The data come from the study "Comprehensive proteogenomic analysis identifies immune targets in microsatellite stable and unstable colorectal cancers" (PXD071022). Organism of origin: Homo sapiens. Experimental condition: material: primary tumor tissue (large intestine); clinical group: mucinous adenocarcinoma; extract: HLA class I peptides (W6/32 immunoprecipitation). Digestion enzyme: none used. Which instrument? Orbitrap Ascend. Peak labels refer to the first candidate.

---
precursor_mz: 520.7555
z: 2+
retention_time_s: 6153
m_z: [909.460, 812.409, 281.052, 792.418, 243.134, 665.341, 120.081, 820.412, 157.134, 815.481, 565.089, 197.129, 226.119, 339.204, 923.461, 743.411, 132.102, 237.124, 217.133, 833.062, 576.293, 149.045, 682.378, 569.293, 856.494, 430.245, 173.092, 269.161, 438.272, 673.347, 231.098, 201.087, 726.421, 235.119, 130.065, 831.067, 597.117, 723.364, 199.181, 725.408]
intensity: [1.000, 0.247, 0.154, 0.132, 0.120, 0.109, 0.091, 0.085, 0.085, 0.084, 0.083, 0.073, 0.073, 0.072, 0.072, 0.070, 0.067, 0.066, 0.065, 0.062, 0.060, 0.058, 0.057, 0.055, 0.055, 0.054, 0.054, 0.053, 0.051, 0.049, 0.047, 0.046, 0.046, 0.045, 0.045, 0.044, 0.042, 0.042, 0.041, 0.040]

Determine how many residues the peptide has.
A total of 9 residues.

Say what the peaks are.
y_2 = 237.124, y_6 = 665.341, y_7 = 812.409, y_8 = 909.460, PFGK internal = 430.245, PFGKGW internal = 673.347, immonium F = 120.081

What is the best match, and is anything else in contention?
MPFGKGWFA
Probability: 0.99

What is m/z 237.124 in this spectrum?
That peak, m/z 237.124, is y_2: the last 2 residues (FA), charge 1+.

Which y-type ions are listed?
y2, y6, y7 and y8.

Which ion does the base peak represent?
For m/z 909.460, the assignment is y_8: the last 8 residues (PFGKGWFA), charge 1+.